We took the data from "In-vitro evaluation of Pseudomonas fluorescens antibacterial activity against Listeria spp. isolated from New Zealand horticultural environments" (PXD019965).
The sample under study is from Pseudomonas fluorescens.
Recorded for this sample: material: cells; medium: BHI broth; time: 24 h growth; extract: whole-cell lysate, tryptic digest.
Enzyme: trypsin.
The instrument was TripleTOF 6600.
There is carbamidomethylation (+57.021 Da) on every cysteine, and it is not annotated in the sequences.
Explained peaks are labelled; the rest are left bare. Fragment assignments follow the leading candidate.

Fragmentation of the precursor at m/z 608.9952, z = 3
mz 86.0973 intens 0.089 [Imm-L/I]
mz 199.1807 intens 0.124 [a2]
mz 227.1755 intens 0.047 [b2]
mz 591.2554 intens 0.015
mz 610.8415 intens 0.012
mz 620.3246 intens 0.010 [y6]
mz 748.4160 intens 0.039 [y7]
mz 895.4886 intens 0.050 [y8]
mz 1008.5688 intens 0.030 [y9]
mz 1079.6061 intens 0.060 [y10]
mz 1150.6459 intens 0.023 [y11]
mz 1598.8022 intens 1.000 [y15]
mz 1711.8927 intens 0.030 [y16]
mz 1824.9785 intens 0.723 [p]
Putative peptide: LIGDEFAALFKDSGITK, 99%
Mods: none
Source protein: Xanthine phosphoribosyltransferase (xpt, C3K452)
Species: Pseudomonas fluorescens
Observed mass: 1823.964 Da